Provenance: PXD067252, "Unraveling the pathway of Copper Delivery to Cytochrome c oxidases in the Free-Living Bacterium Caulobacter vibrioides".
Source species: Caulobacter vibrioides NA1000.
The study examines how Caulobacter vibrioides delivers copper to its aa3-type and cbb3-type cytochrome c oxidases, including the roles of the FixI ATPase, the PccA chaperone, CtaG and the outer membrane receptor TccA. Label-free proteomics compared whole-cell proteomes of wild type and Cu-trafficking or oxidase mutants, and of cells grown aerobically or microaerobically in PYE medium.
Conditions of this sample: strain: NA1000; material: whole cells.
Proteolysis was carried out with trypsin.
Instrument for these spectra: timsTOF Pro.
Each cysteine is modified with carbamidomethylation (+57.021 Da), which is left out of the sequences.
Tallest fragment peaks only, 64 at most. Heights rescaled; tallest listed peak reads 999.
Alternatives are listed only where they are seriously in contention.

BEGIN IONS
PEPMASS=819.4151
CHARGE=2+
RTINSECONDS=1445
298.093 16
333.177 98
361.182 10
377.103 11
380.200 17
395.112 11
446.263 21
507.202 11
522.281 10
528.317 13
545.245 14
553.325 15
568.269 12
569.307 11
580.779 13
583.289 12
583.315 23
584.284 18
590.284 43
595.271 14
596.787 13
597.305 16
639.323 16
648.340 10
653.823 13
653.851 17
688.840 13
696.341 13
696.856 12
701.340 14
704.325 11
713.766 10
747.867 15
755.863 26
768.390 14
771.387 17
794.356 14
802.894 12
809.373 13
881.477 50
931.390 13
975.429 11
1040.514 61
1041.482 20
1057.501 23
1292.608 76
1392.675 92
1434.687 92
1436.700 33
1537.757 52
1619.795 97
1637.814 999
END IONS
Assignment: VFVNHCIGQHLEGK (prob. 99%)
Mods: only the fixed ones
Elemental formula: C72H112N22O20S
Monoisotopic mass: 1636.8144 Da
Precursor error: +0.8 ppm
Matched intensity: 63%
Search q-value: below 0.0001
Order not shown by the fragments: V1-F2, N4-H5, G8-Q9, G13-K14
Fragment annotation: 333.177 (y3), 446.263 (y4), 583.315 (y5), 768.390 (y7), 881.477 (y8), 1292.608 (y11), 696.341 (y12 2+), 597.305 (b5), 596.787 (b10 2+), 1434.687 (b12), 580.779 (y10-H2O 2+), 1637.814 (precursor)